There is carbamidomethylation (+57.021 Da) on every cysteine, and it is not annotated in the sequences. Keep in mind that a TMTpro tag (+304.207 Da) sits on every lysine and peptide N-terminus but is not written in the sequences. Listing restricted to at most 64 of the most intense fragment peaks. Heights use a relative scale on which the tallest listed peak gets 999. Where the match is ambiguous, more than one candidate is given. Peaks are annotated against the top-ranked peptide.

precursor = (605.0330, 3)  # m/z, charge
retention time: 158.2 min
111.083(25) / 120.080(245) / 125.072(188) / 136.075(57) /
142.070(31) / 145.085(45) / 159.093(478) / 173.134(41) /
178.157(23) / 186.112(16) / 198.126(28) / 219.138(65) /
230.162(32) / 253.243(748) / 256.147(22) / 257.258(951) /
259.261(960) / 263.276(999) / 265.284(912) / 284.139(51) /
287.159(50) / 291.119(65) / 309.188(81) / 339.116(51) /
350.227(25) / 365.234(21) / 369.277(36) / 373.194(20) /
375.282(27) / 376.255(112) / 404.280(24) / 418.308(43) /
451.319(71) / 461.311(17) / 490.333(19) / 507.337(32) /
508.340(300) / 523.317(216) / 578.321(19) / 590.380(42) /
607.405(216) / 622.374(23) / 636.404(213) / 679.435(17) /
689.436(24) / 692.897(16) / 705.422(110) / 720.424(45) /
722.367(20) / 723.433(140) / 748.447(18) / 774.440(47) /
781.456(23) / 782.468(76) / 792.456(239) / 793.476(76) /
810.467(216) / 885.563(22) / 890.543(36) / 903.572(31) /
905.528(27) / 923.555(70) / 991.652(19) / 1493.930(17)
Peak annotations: {"120.080": "imm F", "159.093": "imm W", "376.255": "b1", "451.319": "y1", "490.333": "y2-H2O", "508.340": "y2", "523.317": "b2", "590.380": "y3-NH3", "607.405": "y3", "636.404": "b3", "705.422": "b4-H2O", "723.433": "b4", "782.468": "a5", "792.456": "b5-H2O", "793.476": "y4", "810.467": "b5", "890.543": "y5", "905.528": "b6-H2O", "923.555": "b6"}
Ranking:
1. AFLSSLPWVGK (confident)
Precursor error: -1.3 ppm
Share of listed intensity explained: 33%
Residues the ladder does not order: none

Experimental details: The biological source of the sample is Cricetulus griseus. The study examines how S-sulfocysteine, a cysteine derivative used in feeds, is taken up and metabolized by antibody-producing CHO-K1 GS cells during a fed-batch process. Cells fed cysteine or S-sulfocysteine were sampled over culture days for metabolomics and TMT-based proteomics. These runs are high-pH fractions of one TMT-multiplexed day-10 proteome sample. The sample: run type: fraction series; strain: CHO-K1 GS; material: cells; extract: tryptic peptides, high pH reversed-phase fraction; fraction: fraction 4. Protein cleavage by trypsin. Instrument | timsTOF Pro.